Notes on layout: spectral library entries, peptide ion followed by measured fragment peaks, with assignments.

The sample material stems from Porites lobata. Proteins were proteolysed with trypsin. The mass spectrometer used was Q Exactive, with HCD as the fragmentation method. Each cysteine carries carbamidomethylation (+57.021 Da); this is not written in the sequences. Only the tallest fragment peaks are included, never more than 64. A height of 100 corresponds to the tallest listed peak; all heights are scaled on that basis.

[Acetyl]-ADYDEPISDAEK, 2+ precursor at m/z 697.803
Masse 97.395 Int. 4
Masse 102.055 Int. 4 Imm-E
Masse 104.053 Int. 6
Masse 114.055 Int. 14 b1
Masse 120.081 Int. 5
Masse 129.102 Int. 9 y1-18
Masse 130.086 Int. 4 y1-17
Masse 131.118 Int. 5
Masse 133.061 Int. 8
Masse 136.076 Int. 100 Imm-Y
Masse 147.113 Int. 9 y1
Masse 156.077 Int. 5
Masse 173.128 Int. 12 internal-IS-28
Masse 175.119 Int. 6
Masse 178.053 Int. 5
Masse 183.149 Int. 5
Masse 185.092 Int. 4
Masse 185.165 Int. 5
Masse 187.144 Int. 5
Masse 201.123 Int. 10 internal-IS
Masse 205.100 Int. 4
Masse 210.025 Int. 16
Masse 215.085 Int. 5
Masse 215.138 Int. 5
Masse 229.082 Int. 16 b2
Masse 233.094 Int. 5
Masse 235.108 Int. 10
Masse 242.113 Int. 5
Masse 242.149 Int. 4
Masse 243.109 Int. 4
Masse 244.064 Int. 6
Masse 245.077 Int. 13 internal-DE
Masse 251.068 Int. 4
Masse 251.102 Int. 32 internal-DY-28
Masse 258.145 Int. 4 y2-18
Masse 276.166 Int. 8
Masse 279.097 Int. 24 internal-DY
Masse 298.175 Int. 5 internal-PIS
Masse 316.132 Int. 15
Masse 334.142 Int. 4
Masse 347.192 Int. 10 y3
Masse 364.150 Int. 10 a3
Masse 376.113 Int. 4
Masse 380.196 Int. 4 y7(2+)
Masse 392.145 Int. 7 b3
Masse 394.124 Int. 28 internal-DYD
Masse 413.203 Int. 6 internal-PISD
Masse 462.219 Int. 4 y4
Masse 488.249 Int. 6
Masse 507.171 Int. 4 b4
Masse 549.251 Int. 20 y5
Masse 585.303 Int. 5
Masse 613.283 Int. 6 internal-PISDAE
Masse 725.430 Int. 12
Masse 759.388 Int. 61 y7
Masse 789.429 Int. 16
Masse 812.461 Int. 7
Masse 870.420 Int. 10 y8-18
Masse 876.460 Int. 17
Masse 883.500 Int. 7
Masse 888.430 Int. 14 y8
Masse 907.458 Int. 4
Masse 947.497 Int. 13
Masse 1003.457 Int. 25 y9
Est. probability: 99%

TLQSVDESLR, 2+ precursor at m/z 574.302
Masse 84.045 Int. 15 Imm-E-18
Masse 84.081 Int. 8
Masse 86.097 Int. 100 Imm-L/I
Masse 97.396 Int. 7
Masse 101.071 Int. 32 Imm-Q
Masse 102.055 Int. 7 Imm-E
Masse 116.071 Int. 6
Masse 120.081 Int. 36
Masse 129.102 Int. 22
Masse 130.086 Int. 8
Masse 133.043 Int. 5
Masse 136.076 Int. 24
Masse 141.102 Int. 5
Masse 143.118 Int. 8
Masse 147.076 Int. 24
Masse 147.113 Int. 29
Masse 159.092 Int. 5
Masse 169.134 Int. 5
Masse 171.076 Int. 6
Masse 173.092 Int. 9
Masse 175.119 Int. 26 y1
Masse 183.113 Int. 6
Masse 185.165 Int. 11
Masse 186.124 Int. 11
Masse 187.144 Int. 86 a2
Masse 199.181 Int. 5
Masse 201.087 Int. 20
Masse 201.123 Int. 38
Masse 207.112 Int. 11
Masse 210.025 Int. 28
Masse 213.160 Int. 9
Masse 215.139 Int. 53 b2
Masse 216.098 Int. 7
Masse 219.113 Int. 12
Masse 228.134 Int. 7
Masse 229.118 Int. 17
Masse 235.107 Int. 7
Masse 237.123 Int. 6
Masse 242.150 Int. 6
Masse 243.134 Int. 9
Masse 244.166 Int. 13
Masse 258.108 Int. 5
Masse 260.160 Int. 23
Masse 260.197 Int. 30
Masse 276.119 Int. 5
Masse 296.160 Int. 7
Masse 314.171 Int. 46
Masse 314.207 Int. 20
Masse 373.281 Int. 8
Masse 375.235 Int. 6 y3
Masse 458.231 Int. 27 y8-18(2+)
Masse 492.256 Int. 7
Masse 504.276 Int. 9 y4
Masse 555.350 Int. 12
Masse 619.304 Int. 13 y5
Masse 621.297 Int. 6
Masse 718.370 Int. 6 y6
Masse 742.419 Int. 7
Masse 784.359 Int. 6
Masse 805.405 Int. 27 y7
Masse 816.453 Int. 6
Masse 903.490 Int. 11
Masse 916.435 Int. 10 y8-17
Masse 933.460 Int. 16 y8
Est. probability: 99%

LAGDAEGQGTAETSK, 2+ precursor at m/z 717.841
Masse 110.072 Int. 19
Masse 129.102 Int. 4 y1-18
Masse 147.113 Int. 3 y1
Masse 157.134 Int. 6 a2
Masse 159.076 Int. 3
Masse 175.119 Int. 3
Masse 185.129 Int. 7 b2
Masse 201.087 Int. 2
Masse 210.025 Int. 5
Masse 213.087 Int. 2
Masse 231.098 Int. 2
Masse 234.145 Int. 2 y2
Masse 235.119 Int. 3
Masse 242.150 Int. 2 b3
Masse 244.093 Int. 5
Masse 246.182 Int. 2
Masse 251.068 Int. 1
Masse 261.156 Int. 3
Masse 274.103 Int. 3
Masse 304.177 Int. 1
Masse 315.130 Int. 2
Masse 315.203 Int. 1
Masse 320.172 Int. 16
Masse 325.150 Int. 1
Masse 327.130 Int. 3
Masse 335.192 Int. 3 y3
Masse 343.161 Int. 1
Masse 347.182 Int. 2
Masse 348.167 Int. 100
Masse 353.145 Int. 7
Masse 357.177 Int. 3 b4
Masse 360.140 Int. 3
Masse 371.156 Int. 25
Masse 444.173 Int. 2
Masse 445.219 Int. 3
Masse 462.246 Int. 4
Masse 472.197 Int. 1
Masse 473.223 Int. 3
Masse 490.205 Int. 6
Masse 508.215 Int. 4
Masse 560.246 Int. 12
Masse 575.795 Int. 2
Masse 576.290 Int. 4
Masse 602.310 Int. 2
Masse 617.267 Int. 3 y13-17(2+)
Masse 631.376 Int. 2
Masse 633.296 Int. 2
Masse 643.284 Int. 16
Masse 646.293 Int. 3
Masse 661.294 Int. 10 y14(2+)
Masse 672.307 Int. 5
Masse 674.289 Int. 16
Masse 690.321 Int. 9
Masse 693.341 Int. 6 y7
Masse 699.372 Int. 1
Masse 700.304 Int. 59
Masse 700.355 Int. 2
Masse 804.405 Int. 2
Masse 878.420 Int. 9 y9
Masse 989.454 Int. 2 y10-18
Masse 998.536 Int. 2
Masse 1007.465 Int. 5 y10
Masse 1078.502 Int. 2 y11
Masse 1250.548 Int. 5 y13
Est. probability: 99%

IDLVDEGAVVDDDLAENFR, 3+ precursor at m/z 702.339
Masse 147.113 Int. 8
Masse 153.102 Int. 28
Masse 159.092 Int. 15
Masse 169.097 Int. 26
Masse 169.133 Int. 7
Masse 171.113 Int. 6
Masse 173.128 Int. 9
Masse 175.119 Int. 6 y1
Masse 183.113 Int. 6
Masse 183.149 Int. 10
Masse 185.165 Int. 7
Masse 201.106 Int. 48
Masse 201.123 Int. 13 a2
Masse 210.025 Int. 13
Masse 211.144 Int. 14
Masse 213.160 Int. 7
Masse 214.119 Int. 25
Masse 215.103 Int. 7
Masse 221.095 Int. 23
Masse 227.113 Int. 8
Masse 227.175 Int. 6
Masse 228.134 Int. 7
Masse 229.101 Int. 50
Masse 229.118 Int. 11 b2
Masse 235.119 Int. 8
Masse 242.113 Int. 6
Masse 270.181 Int. 7
Masse 281.113 Int. 22
Masse 316.166 Int. 13
Masse 318.148 Int. 100
Masse 323.207 Int. 8
Masse 324.166 Int. 24
Masse 327.202 Int. 19
Masse 341.218 Int. 6
Masse 342.203 Int. 6 b3
Masse 345.213 Int. 7
Masse 351.202 Int. 11
Masse 376.223 Int. 13
Masse 431.232 Int. 10
Masse 436.230 Int. 8 y3
Masse 449.203 Int. 31
Masse 499.780 Int. 17
Masse 508.290 Int. 6
Masse 523.297 Int. 11
Masse 565.272 Int. 18 y4
Masse 636.310 Int. 33 y5
Masse 686.310 Int. 6
Masse 714.824 Int. 11
Masse 749.395 Int. 11 y6
Masse 752.291 Int. 6
Masse 765.850 Int. 6
Masse 774.358 Int. 15
Masse 788.356 Int. 8
Masse 799.390 Int. 9
Masse 800.402 Int. 13
Masse 813.399 Int. 10 b8
Masse 912.467 Int. 6 b9
Masse 932.338 Int. 7
Masse 979.446 Int. 9 y8
Masse 998.551 Int. 14
Masse 1094.474 Int. 13 y9
Masse 1193.543 Int. 9 y10
Masse 1428.637 Int. 18
Masse 1575.706 Int. 12
Est. probability: 99%